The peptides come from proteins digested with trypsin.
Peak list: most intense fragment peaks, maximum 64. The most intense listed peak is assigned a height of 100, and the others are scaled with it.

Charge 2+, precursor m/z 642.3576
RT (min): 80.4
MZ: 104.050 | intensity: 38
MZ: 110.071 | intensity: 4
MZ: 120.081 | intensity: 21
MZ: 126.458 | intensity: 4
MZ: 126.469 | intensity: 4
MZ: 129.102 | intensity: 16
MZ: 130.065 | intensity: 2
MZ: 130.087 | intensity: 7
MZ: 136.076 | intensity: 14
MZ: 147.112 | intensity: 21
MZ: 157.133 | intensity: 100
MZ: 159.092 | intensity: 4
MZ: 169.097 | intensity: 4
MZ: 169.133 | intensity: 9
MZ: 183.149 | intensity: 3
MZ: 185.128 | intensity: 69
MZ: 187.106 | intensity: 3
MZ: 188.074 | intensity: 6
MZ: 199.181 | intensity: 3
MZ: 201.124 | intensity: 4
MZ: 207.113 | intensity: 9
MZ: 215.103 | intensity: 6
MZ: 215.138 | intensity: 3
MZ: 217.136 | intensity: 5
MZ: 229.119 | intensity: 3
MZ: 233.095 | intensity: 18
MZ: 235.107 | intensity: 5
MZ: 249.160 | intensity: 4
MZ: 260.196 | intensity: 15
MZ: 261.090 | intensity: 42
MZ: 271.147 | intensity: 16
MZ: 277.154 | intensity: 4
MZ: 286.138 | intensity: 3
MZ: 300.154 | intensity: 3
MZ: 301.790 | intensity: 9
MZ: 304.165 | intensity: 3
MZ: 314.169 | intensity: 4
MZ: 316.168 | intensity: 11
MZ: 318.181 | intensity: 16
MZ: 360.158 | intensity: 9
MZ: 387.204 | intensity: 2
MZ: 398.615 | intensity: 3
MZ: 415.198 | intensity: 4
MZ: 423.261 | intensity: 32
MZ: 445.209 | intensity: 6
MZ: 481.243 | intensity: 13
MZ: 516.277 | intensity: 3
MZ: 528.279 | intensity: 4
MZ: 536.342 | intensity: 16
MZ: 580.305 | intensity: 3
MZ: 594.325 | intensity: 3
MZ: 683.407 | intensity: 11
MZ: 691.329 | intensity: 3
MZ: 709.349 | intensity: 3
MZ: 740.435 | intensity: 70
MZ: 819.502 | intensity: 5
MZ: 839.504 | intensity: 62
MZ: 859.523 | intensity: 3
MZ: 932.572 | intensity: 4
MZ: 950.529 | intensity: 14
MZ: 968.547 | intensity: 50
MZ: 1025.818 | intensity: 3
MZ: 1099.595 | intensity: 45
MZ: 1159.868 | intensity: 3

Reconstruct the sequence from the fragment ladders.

The precursor's neutral mass is 1282.701 Da, given m/z 642.3576 and charge 2+.

y ladder (C-terminus first), start = water + proton (19.018):
y1 147.112: +128.094 = K
y2 260.196: +113.084 = L/I
y3 423.261: +163.065 = Y
y4 536.342: +113.081 = L/I
y5 683.407: +147.065 = F
y6 740.435: +57.028 = G
y7 839.504: +99.069 = V
y8 968.547: +129.043 = E
y9 1099.595: +131.048 = M
Delta (MH+ - last y): 184.11 = a gap that could be A + L/I

b ions, from the N-terminus, starting at a proton (1.007):
b2 185.128: +184.121 = a gap that could be A + L/I
b3 316.168: +131.040 = M
b4 445.209: +129.041 = E

Sequence with mass gaps: [184.121]MEVGFLYLK. Read L as L or I.

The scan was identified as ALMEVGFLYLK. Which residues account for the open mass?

184.121 Da is AL, whose residues add up to 184.121.
Its calculated mass is 1282.700 Da, and the precursor gives 1282.701.

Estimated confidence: 0.99
Peak annotations: y1 = 147.112, y2 = 260.196, y3 = 423.261, y4 = 536.342, y5 = 683.407, y6 = 740.435, y7 = 839.504, y8 = 968.547, y9 = 1099.595, b2 = 185.128, b3 = 316.168, b4 = 445.209, y1-H2O = 129.102, y1-NH3 = 130.087, y8-H2O = 950.529, a2 = 157.133, internal EV-CO = 201.124, internal EV = 229.119, internal ME-CO = 233.095, internal LY-CO = 249.160, internal ME = 261.090, internal LY = 277.154, internal EVG = 286.138, internal VGF = 304.165, internal GFL = 318.181, internal MEV = 360.158, internal GFLY = 481.243, immonium M = 104.050, immonium F = 120.081, immonium Y = 136.076